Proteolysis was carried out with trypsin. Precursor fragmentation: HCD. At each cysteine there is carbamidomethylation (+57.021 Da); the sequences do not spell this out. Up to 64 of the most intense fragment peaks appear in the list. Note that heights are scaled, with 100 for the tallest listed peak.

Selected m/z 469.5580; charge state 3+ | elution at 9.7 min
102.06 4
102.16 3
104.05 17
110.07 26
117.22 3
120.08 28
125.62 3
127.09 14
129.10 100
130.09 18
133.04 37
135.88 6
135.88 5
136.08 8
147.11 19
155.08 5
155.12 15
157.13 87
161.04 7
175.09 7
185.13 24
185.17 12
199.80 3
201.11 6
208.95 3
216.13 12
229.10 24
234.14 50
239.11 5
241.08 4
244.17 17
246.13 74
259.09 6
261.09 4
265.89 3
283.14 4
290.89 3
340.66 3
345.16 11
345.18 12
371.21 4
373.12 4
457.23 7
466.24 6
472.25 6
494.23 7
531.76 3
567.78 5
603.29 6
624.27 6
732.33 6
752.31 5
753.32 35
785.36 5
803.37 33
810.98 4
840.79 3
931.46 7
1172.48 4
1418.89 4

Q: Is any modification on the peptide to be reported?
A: Modifications to report: none.

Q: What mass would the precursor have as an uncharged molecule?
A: 1405.652 Da = 3 × (m/z − 1.00728).

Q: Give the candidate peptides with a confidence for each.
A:
- CLAMKAEMTHSK (high, 99%)

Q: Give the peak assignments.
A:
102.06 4 Imm-E
102.16 3 ?
104.05 17 Imm-M
110.07 26 Imm-H
117.22 3 ?
120.08 28 ?
125.62 3 ?
127.09 14 ?
129.10 100 y1-H2O
130.09 18 y1-NH3
133.04 37 a1
135.88 6 ?
135.88 5 ?
136.08 8 ?
147.11 19 y1
155.08 5 ?
155.12 15 ?
157.13 87 int. LA-CO
161.04 7 ?
175.09 7 ?
185.13 24 int. LA
185.17 12 ?
199.80 3 ?
201.11 6 ?
208.95 3 ?
216.13 12 y2-H2O
229.10 24 ?
234.14 50 y2
239.11 5 int. TH
241.08 4 ?
244.17 17 ?
246.13 74 a2
259.09 6 ?
261.09 4 int. EM
265.89 3 ?
283.14 4 ?
290.89 3 ?
340.66 3 ?
345.16 11 b3
345.18 12 ?
371.21 4 y3
373.12 4 ?
457.23 7 y8-H2O++
466.24 6 y8++
472.25 6 y4
494.23 7 ?
531.76 3 y9++
567.78 5 ?
603.29 6 y5
624.27 6 ?
732.33 6 y6
752.31 5 ?
753.32 35 ?
785.36 5 y7-H2O
803.37 33 y7
810.98 4 ?
840.79 3 ?
931.46 7 y8
1172.48 4 ?
1418.89 4 ?

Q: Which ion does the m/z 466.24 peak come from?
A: At m/z 466.24 the ion is y8++, which denotes the last 8 residues (KAEMTHSK), charge 2+.

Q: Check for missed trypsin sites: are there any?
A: Yes; the enzyme missed 1, after K5.